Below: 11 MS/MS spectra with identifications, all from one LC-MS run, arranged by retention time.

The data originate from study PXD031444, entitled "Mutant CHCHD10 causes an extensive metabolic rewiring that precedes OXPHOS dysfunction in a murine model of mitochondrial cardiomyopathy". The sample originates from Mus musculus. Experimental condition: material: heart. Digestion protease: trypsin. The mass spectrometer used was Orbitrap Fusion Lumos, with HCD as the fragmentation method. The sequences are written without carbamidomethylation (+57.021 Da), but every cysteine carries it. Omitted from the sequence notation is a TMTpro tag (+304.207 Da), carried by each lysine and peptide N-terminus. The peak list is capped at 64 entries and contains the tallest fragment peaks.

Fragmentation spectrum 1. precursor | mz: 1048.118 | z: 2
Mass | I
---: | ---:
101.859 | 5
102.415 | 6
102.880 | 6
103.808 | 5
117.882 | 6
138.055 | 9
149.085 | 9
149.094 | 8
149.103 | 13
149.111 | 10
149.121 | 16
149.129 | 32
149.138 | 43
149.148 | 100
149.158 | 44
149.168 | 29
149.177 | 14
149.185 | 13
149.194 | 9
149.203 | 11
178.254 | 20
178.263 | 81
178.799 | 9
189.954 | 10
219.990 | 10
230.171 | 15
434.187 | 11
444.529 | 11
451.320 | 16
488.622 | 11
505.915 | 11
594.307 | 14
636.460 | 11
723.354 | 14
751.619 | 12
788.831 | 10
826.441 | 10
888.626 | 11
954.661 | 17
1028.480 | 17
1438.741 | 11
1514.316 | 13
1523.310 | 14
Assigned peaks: 451.320 y1 | 954.661 y3 | 594.307 b3 | 723.354 b4 | 1028.480 b7
Potential peptides:
#1 SSDEAYAIAKK, probability 0.90
Modified residues: only the fixed ones
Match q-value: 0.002
Species: Mus musculus
Neutral mass: 2094.221 Da
Order not shown by the fragments: S1-D3, A5-A7, A9-K10

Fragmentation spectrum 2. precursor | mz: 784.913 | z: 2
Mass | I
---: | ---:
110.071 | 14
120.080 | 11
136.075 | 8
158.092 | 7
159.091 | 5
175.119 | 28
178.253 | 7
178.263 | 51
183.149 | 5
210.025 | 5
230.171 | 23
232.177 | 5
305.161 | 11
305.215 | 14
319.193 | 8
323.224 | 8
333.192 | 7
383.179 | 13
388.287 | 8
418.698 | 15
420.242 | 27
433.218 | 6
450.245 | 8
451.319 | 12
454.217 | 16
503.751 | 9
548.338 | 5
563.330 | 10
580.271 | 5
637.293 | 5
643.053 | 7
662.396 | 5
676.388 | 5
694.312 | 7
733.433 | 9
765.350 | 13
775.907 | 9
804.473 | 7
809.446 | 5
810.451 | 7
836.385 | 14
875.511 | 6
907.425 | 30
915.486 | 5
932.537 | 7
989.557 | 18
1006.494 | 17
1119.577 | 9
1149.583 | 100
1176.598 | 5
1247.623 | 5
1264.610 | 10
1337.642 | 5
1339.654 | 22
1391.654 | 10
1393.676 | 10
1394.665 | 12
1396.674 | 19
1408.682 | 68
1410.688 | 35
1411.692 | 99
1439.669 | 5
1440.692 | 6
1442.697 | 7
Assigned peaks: 175.119 y1 | 450.245 y4 | 563.330 y5 | 662.396 y6 | 733.433 y7 | 804.473 y8 | 875.511 y9 | 932.537 y10 | 989.557 y11 | 1149.583 y12 | 420.242 b1 | 580.271 b2 | 637.293 b3 | 694.312 b4 | 765.350 b5 | 836.385 b6 | 907.425 b7 | 1006.494 b8 | 1119.577 b9 | 1176.598 b10 | 1247.623 b11 | 158.092 y1-17 | 305.161 y2-17 | 433.218 y4-17 | 775.907 parent-18(2+) | 120.080 imm. F | 305.215 cleaved tag
Potential peptides:
#1 DCGGAAAVLGAFR, probability 0.99
Modified residues: only the fixed ones
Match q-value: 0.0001
Species: Mus musculus
Neutral mass: 1567.811 Da
Order not shown by the fragments: none

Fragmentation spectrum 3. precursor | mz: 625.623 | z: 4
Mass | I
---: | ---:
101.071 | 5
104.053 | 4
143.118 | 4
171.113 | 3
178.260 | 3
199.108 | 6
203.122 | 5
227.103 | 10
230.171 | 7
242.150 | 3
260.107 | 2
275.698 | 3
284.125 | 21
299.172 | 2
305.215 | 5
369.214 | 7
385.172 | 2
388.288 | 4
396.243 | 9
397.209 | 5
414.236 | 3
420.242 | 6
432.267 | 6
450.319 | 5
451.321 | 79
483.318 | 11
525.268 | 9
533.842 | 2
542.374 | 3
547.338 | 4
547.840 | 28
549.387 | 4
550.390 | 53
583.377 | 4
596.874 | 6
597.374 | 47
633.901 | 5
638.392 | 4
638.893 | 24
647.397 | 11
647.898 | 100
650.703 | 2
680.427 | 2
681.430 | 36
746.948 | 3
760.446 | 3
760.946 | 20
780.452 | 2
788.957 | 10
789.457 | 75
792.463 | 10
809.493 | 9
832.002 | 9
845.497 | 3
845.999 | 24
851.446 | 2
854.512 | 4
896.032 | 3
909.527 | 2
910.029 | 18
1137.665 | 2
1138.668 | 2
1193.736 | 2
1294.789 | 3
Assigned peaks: 451.321 y1 | 550.390 y2 | 275.698 y2(2+) | 681.430 y3 | 809.493 y4 | 420.242 b1 | 483.318 b3(2+) | 547.840 b4(2+) | 1193.736 b5 | 597.374 b5(2+) | 1294.789 b6 | 647.898 b6(2+) | 760.946 b8(2+) | 789.457 b9(2+) | 845.999 b10(2+) | 910.029 b11(2+) | 792.463 y4-17 | 638.893 b6-18(2+) | 780.452 b9-18(2+) | 143.118 int(GL-28) | 171.113 int(GL) | 199.108 int(TP) | 227.103 int(PE) | 242.150 int(LQ) | 260.107 int(QM) | 284.125 int(PEG) | 299.172 int(GLQ) | 385.172 int(TPEG) | 397.209 int(PEGL) | 525.268 int(PEGLQ) | 101.071 imm. Q | 104.053 imm. M | 305.215 cleaved tag
Potential peptides:
#1 DLKEVTPEGLQMVK, probability 0.99
Modified residues: only the fixed ones
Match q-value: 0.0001
Species: Mus musculus
Neutral mass: 2498.463 Da
Order not shown by the fragments: L2-K3, P7-E8

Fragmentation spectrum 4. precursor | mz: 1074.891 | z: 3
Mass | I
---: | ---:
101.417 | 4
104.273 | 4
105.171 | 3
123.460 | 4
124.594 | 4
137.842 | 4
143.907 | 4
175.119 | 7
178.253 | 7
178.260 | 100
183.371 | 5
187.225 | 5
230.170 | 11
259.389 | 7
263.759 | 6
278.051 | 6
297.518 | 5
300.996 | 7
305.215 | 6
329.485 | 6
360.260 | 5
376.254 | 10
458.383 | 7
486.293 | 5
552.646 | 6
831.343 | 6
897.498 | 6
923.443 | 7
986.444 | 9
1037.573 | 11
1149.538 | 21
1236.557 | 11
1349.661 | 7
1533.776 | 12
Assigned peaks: 175.119 y1 | 923.443 y8 | 1149.538 y10 | 1236.557 y11 | 1349.661 y12 | 376.254 b1 | 897.498 b6 | 1037.573 b14(2+) | 305.215 cleaved tag
Potential peptides:
#1 AFSTSVSKQEAELSPEMISSGSWR, probability 0.90
Modified residues: only the fixed ones
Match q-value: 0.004
Species: Mus musculus
Neutral mass: 3221.651 Da
Order not shown by the fragments: F2-V6, S7-E12, P15-E16, M17-W23

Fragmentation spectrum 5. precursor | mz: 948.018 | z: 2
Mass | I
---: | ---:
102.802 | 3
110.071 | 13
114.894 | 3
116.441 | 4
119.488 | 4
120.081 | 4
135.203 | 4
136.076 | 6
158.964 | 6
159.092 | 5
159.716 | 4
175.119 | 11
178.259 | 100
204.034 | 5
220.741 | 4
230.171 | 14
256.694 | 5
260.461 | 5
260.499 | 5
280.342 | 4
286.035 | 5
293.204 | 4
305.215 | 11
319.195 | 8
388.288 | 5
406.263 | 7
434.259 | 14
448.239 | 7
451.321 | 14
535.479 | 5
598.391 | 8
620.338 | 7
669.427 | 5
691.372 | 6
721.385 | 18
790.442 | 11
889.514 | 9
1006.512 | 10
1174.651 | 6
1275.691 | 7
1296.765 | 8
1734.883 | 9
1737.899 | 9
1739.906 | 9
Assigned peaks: 175.119 y1 | 721.385 y7 | 1006.512 y10 | 434.259 b1 | 620.338 b2 | 691.372 b3 | 790.442 b4 | 889.514 b5 | 1174.651 b8 | 1275.691 b9 | 406.263 a1 | 159.092 imm. W | 305.215 cleaved tag
Potential peptides:
#1 EWAVVLGDTTVTSGR, probability 0.99
Modified residues: only the fixed ones
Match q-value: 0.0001
Species: Mus musculus
Neutral mass: 1894.021 Da
Order not shown by the fragments: L6-D8, T10-G14

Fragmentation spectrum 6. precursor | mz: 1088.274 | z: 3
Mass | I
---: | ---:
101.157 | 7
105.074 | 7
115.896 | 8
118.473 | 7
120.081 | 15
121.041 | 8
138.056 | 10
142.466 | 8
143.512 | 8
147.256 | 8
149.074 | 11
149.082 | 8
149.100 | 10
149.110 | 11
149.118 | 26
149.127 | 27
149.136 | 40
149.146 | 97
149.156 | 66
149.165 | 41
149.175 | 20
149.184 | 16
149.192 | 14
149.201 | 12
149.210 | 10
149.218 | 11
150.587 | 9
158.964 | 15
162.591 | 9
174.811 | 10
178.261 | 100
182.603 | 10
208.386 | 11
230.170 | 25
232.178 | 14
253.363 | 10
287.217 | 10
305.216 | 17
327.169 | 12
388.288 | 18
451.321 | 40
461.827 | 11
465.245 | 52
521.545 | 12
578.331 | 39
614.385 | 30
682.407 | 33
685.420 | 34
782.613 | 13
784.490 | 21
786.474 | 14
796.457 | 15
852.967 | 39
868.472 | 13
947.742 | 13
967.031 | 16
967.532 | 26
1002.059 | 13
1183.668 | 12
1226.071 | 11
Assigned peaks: 451.321 y1 | 614.385 y2 | 685.420 y3 | 784.490 y4 | 465.245 b1 | 578.331 b2 | 682.407 b6(2+) | 852.967 b9(2+) | 120.081 imm. F | 305.216 cleaved tag
Potential peptides:
#1 CIPQKQPEDVQAFVTEVAYK, probability 0.90
Modified residues: only the fixed ones
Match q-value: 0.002
Species: Mus musculus
Neutral mass: 3261.800 Da
Order not shown by the fragments: P3-Q6, P7-D9, V10-E16

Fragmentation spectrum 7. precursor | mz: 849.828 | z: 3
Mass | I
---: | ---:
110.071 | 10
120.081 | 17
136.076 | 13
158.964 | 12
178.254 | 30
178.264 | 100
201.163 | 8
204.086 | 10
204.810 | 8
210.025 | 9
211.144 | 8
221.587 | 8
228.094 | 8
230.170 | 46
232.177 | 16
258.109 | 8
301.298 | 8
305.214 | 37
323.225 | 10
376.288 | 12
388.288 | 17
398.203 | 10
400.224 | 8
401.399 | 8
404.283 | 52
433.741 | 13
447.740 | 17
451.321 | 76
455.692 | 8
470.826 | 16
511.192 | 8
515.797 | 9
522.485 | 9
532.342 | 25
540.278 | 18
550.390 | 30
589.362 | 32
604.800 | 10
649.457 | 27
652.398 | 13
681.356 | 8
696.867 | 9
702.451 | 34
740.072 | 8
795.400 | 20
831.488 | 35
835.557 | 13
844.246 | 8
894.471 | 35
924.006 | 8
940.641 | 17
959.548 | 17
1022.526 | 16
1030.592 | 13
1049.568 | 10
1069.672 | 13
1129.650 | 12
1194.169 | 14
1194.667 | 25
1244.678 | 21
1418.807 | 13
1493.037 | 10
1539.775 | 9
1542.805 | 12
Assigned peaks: 451.321 y1 | 940.641 y3 | 470.826 y3(2+) | 652.398 y6(2+) | 1418.807 y7 | 404.283 b1 | 532.342 b2 | 589.362 b3 | 702.451 b4 | 831.488 b5 | 959.548 b6 | 1030.592 b7 | 1129.650 b8 | 1244.678 b9 | 376.288 a1 | 120.081 imm. F | 305.214 cleaved tag
Potential peptides:
#1 VQGLEQAVDSFEGKK, probability 0.99
Modified residues: only the fixed ones
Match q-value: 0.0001
Species: Mus musculus
Neutral mass: 2546.462 Da
Order not shown by the fragments: S10-E12, G13-K14
Apparently also in the isolation window: ASAM(ox)NVQGELSAYASVVVK [z=3] - 550.390 y2 | 649.457 y3 | 681.356 b4 | 795.400 b5 | 835.557 y5 | 894.471 b6 | 1022.526 b7

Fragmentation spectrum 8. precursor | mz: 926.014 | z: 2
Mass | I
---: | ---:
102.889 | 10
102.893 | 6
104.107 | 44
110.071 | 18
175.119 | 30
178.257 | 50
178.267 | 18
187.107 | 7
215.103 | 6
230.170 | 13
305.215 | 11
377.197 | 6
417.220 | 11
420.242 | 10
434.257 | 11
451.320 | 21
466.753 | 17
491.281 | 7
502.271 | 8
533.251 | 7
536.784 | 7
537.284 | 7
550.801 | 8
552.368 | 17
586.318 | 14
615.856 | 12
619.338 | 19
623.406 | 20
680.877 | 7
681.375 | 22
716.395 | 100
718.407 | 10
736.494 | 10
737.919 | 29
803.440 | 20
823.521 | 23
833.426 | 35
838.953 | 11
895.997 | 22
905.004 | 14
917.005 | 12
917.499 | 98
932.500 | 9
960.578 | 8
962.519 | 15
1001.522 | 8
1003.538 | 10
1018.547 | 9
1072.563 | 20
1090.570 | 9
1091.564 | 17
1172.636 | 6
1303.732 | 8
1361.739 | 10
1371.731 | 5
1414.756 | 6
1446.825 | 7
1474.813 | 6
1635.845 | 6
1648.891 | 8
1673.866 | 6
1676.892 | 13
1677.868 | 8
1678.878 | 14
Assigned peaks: 175.119 y1 | 377.197 y3 | 962.519 y8 | 1091.564 y9 | 680.877 y11(2+) | 716.395 y12(2+) | 420.242 b1 | 491.281 b2 | 1018.547 b6 | 615.856 b8(2+) | 1361.739 b9 | 681.375 b9(2+) | 1474.813 b10 | 737.919 b10(2+) | 803.440 b11(2+) | 1676.892 b12 | 838.953 b12(2+) | 537.284 y9-18(2+) | 1414.756 y12-17 | 1001.522 b6-17 | 550.801 b7-17(2+) | 1446.825 a10 | 917.005 parent-18(2+) | 917.499 parent-17(2+) | 305.215 cleaved tag
Potential peptides:
#1 DALREEVLMLMAR, probability 0.99
Modified residues: only the fixed ones
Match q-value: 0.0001
Species: Mus musculus
Neutral mass: 1850.013 Da
Order not shown by the fragments: L3-R4, V7-L8
Apparently also in the isolation window: EGQVDVASVLLEAGAAHSLATK [z=3] - 451.320 y1 | 552.368 y2 | 619.338 b3 | 623.406 y3 | 718.407 b4 | 736.494 y4 | 823.521 y5 | 932.500 b6 | 960.578 y6 | 1003.538 b7 | 1090.570 b8

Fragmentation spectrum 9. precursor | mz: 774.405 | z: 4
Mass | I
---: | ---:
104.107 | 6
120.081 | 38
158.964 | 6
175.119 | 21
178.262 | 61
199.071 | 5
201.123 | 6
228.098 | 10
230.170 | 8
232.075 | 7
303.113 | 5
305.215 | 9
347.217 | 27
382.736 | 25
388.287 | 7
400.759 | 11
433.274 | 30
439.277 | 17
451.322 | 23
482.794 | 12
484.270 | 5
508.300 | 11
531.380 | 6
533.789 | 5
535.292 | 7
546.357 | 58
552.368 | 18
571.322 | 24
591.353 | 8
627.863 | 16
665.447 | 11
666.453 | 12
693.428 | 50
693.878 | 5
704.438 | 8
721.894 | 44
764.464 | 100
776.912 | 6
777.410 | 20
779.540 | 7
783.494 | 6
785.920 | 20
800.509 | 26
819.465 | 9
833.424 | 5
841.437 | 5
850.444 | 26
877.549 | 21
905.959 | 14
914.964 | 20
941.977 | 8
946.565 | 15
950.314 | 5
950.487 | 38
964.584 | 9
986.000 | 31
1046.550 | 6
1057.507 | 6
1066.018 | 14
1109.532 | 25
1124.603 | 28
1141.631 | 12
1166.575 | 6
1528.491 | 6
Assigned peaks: 175.119 y1 | 800.509 y7 | 400.759 y7(2+) | 1141.631 y10 | 571.322 y10(2+) | 627.863 y11(2+) | 721.894 y13(2+) | 785.920 y14(2+) | 850.444 y15(2+) | 914.964 y16(2+) | 950.487 y17(2+) | 986.000 y18(2+) | 1066.018 y19(2+) | 1109.532 y20(2+) | 433.274 b1 | 546.357 b2 | 693.428 b3 | 764.464 b4 | 877.549 b5 | 964.584 b6 | 1124.603 b7 | 783.494 y7-17 | 776.912 y14-18(2+) | 777.410 y14-17(2+) | 841.437 y15-18(2+) | 905.959 y16-18(2+) | 941.977 y17-17(2+) | 1057.507 y19-17(2+) | 946.565 b6-18 | 201.123 int(LS) | 232.075 int(CA) | 303.113 int(CAA) | 120.081 imm. F | 305.215 cleaved tag
Potential peptides:
#1 QLFALSCAAEEQGMLPEDLSGVIRR, probability 0.99
Modified residues: only the fixed ones
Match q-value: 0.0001
Species: Mus musculus
Neutral mass: 3093.591 Da
Order not shown by the fragments: G13-M14, P16-D18, L19-R24

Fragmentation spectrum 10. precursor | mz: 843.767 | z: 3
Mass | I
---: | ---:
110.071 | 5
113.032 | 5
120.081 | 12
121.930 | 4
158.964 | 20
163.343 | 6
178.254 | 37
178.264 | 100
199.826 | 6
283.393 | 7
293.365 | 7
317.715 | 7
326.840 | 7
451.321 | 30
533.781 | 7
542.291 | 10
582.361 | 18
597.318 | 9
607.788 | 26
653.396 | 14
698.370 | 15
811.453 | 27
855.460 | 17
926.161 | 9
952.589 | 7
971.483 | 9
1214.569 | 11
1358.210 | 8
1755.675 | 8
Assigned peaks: 451.321 y1 | 582.361 y2 | 653.396 y3 | 855.460 y5 | 597.318 b2 | 698.370 b3 | 811.453 b4 | 971.483 b5 | 1214.569 b7 | 120.081 imm. F
Potential peptides:
#1 YETLCNELSFLSDAMK, probability 0.99
Modified residues: only the fixed ones
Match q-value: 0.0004
Species: Mus musculus
Neutral mass: 2528.279 Da
Order not shown by the fragments: Y1-E2, N6-E7, L8-L11, S12-D13

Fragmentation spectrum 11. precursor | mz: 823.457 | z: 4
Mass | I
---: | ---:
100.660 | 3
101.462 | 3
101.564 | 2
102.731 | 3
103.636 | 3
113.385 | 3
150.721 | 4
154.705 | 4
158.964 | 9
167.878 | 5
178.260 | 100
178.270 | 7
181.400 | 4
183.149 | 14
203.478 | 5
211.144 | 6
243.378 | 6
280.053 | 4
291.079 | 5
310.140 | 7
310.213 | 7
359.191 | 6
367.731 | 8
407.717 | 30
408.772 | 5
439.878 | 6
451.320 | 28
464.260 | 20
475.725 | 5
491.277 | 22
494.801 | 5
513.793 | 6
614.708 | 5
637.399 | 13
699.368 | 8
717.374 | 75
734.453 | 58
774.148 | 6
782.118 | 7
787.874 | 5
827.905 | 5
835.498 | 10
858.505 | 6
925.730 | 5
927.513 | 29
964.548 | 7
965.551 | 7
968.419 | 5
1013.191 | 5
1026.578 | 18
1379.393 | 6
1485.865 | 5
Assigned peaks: 451.320 y1 | 637.399 y2 | 734.453 y3 | 367.731 y3(2+) | 835.498 y4 | 964.548 y5 | 491.277 b2 | 717.374 b4 | 927.513 b6 | 1026.578 b7 | 699.368 b4-18 | 183.149 int(PI-28) | 211.144 int(PI) | 310.213 int(PIV) | 965.551 y5 M+1
Potential peptides:
#1 GEPEPIVLTPGTYGLSNALLETPWK, probability 0.90
Modified residues: only the fixed ones
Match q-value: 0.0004
Species: Mus musculus
Neutral mass: 3289.799 Da
Order not shown by the fragments: G1-E2, P3-E4, P5-I6, L8-L20